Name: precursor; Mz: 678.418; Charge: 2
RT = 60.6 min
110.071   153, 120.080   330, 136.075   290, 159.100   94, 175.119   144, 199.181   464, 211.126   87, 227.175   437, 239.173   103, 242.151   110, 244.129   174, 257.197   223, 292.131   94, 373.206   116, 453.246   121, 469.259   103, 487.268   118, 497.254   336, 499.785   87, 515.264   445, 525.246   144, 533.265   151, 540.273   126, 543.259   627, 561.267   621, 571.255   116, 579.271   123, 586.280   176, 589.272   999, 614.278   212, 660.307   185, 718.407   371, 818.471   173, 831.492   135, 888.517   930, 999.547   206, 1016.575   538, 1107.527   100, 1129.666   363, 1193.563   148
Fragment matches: 175.119 y1, 718.407 y6, 831.492 y7, 888.517 y8, 1016.575 y9, 227.175 b2, 999.547 y9-NH3, 499.785 y9-H2O²⁺, 199.181 a2
Suggested sequence: LLLQGIETLSLR, 50% or LLLQGLETLSLR, 50%
Observed mass: 1354.821 Da

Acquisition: Proteins were cut into peptides with trypsin.